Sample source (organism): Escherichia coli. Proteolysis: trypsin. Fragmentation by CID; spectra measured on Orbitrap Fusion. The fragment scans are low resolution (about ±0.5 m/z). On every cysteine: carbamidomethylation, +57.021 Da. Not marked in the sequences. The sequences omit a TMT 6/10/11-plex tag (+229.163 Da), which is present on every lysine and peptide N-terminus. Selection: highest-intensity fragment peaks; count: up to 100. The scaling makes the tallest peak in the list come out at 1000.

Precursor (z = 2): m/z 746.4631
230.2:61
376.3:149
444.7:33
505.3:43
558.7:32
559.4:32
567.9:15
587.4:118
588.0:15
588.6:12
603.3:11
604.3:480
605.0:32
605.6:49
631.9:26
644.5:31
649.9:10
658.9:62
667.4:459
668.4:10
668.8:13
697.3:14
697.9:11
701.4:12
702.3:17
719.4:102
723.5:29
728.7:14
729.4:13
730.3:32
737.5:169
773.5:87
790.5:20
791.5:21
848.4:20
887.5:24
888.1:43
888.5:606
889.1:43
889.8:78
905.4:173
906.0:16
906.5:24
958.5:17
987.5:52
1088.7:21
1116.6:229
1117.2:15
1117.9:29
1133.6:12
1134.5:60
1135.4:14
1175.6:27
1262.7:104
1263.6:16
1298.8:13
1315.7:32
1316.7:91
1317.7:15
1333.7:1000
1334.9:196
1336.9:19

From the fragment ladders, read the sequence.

A precursor at m/z 746.4631 with charge 2+ means a neutral mass of 1490.912 Da.

The y-ion series, read from the C-terminus, with a start of 19.018 (water plus a proton):
y1 376.3: +357.3 = K(+229.16)
y2 505.3: +129.0 = E
y3 604.3: +99.0 = V
y4 719.4: +115.1 = D
y 905.4: +186.0 = a gap consistent with W, or A + D, or E + G, or S + V
From the last y ion up to MH+: 586.5 = K(+229.16) with the terminal +229.16

b series, reading in from the N-terminus, initial value a proton (1.007):
b1 587.4: +586.4 = K(+229.16) with the terminal +229.16
b2 644.5: +57.1 = G
b3 773.5: +129.0 = E
b4 888.5: +115.0 = D
b5 987.5: +99.0 = V
b6 1116.6: +129.1 = E
What remains between the final b ion and the whole peptide (MH+, less water)? 357.3 = K(+229.16)

For the matched peptide, KGEDVEK, the calculated mass is 1490.891 Da.

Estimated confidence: near certain
Annotation: 376.3 is y1 | 505.3 is y2 | 604.3 is y3 | 719.4 is y4 | 905.4 is y6 | 587.4 is b1 | 644.5 is b2 | 773.5 is b3 | 888.5 is b4 | 987.5 is b5 | 1116.6 is b6 | 887.5 is y6-H2O | 559.4 is a1 | 737.5 is p-H2O^2